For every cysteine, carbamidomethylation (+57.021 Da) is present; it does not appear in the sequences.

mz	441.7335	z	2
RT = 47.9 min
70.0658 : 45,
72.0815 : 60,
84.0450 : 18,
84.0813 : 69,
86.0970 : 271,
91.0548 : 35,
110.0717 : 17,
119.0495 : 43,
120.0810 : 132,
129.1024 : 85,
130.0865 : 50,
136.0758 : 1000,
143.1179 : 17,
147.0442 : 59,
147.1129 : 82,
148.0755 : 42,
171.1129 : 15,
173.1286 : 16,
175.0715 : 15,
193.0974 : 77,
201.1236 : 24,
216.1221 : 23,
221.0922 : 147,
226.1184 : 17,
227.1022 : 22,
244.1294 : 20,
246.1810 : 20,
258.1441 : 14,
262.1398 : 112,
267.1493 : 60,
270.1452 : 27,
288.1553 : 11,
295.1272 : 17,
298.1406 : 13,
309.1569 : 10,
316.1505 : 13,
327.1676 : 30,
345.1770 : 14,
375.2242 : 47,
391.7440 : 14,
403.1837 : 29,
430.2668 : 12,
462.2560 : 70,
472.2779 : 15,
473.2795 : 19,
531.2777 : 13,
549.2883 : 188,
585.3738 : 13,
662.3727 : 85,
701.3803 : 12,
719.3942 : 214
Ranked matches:
  YGLSSLDK [99%]
Calculated mass: 881.4494 Da
Precursor mass error: +3.4 ppm
Explained intensity: 79%
Bond coverage: 7 of 7
Protein match: Putative lipoprotein (PBR_1856, D8DUV3)
Protein's organism: Segatella baroniae
Neutral mass: 881.452 Da
Order taken from the database: none
Annotated peaks: 147.1129 -> y1; 262.1398 -> y2; 375.2242 -> y3; 462.2560 -> y4; 549.2883 -> y5; 662.3727 -> y6; 719.3942 -> y7; 221.0922 -> b2; 129.1024 -> y1-H2O; 130.0865 -> y1-NH3; 244.1294 -> y2-H2O; 531.2777 -> y5-H2O; 701.3803 -> y7-H2O; 193.0974 -> a2; 143.1179 -> internal-GL-CO; 171.1129 -> internal-GL; 173.1286 -> internal-LS-CO; 175.0715 -> internal-SS; 201.1236 -> internal-LS; 258.1441 -> internal-GLS; 270.1452 -> internal-LSS-H2O; 288.1553 -> internal-LSS; 298.1406 -> internal-SLD-H2O; 316.1505 -> internal-SLD; 345.1770 -> internal-GLSS; 403.1837 -> internal-SSLD; 84.0813 -> immonium K-NH3; 86.0970 -> immonium L/I; 136.0758 -> immonium Y

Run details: The sample was taken from Segatella baroniae B14. The protease used was trypsin. These are HCD spectra acquired on Q Exactive HF.